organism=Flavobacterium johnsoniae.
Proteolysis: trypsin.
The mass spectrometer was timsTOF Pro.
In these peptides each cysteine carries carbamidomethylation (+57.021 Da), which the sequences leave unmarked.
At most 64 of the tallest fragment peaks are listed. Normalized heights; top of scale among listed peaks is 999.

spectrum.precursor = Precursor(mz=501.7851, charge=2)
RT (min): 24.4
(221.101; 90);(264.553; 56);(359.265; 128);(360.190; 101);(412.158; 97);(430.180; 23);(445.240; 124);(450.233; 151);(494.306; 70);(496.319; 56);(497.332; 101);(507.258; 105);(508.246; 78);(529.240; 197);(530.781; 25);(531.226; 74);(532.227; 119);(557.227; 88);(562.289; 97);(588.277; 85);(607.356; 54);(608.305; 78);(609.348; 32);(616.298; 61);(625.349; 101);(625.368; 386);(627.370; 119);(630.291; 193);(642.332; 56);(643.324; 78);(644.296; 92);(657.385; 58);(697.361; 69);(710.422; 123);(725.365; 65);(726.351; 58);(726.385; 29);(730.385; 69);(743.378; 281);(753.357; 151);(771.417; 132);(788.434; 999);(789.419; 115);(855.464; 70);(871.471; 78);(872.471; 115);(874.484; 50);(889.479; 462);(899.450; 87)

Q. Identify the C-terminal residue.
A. Lysine [K].

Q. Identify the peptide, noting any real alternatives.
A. LTYEHVIK (secure, 99%)

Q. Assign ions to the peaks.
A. {"359.27": "y3", "496.32": "y4", "625.37": "y5", "788.43": "y6", "889.48": "y7", "445.24": "y7++", "644.30": "b5", "743.38": "b6", "607.36": "y5-H2O", "771.42": "y6-NH3", "871.47": "y7-H2O", "360.19": "b3-H2O", "725.37": "b6-H2O", "529.24": "YEHV internal"}